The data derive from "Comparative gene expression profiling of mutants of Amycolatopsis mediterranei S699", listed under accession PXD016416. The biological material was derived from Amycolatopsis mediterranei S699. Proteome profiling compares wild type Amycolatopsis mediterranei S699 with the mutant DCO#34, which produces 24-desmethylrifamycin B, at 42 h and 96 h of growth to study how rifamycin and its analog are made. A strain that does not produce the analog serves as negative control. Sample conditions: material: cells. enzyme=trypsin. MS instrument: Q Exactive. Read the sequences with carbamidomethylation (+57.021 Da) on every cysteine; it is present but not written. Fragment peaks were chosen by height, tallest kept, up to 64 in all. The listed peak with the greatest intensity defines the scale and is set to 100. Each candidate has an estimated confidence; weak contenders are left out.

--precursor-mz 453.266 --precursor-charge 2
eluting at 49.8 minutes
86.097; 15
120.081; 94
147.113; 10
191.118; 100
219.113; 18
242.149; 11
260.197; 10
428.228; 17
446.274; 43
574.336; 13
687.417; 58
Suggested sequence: AFLQWLK (confidence 99%)
Elemental formula: C46H68N10O9
Calculated mass: 904.5171 Da
Bond coverage: 5 of 6
Neutral mass: 904.517 Da
Residues the ladder does not order: A1-F2
Assignments:
86.097; 15 immonium L/I
120.081; 94 immonium F
147.113; 10 y1
191.118; 100 a2
219.113; 18 b2
242.149; 11 int. LQ
260.197; 10 y2
428.228; 17 int. LQW
446.274; 43 y3
574.336; 13 y4
687.417; 58 y5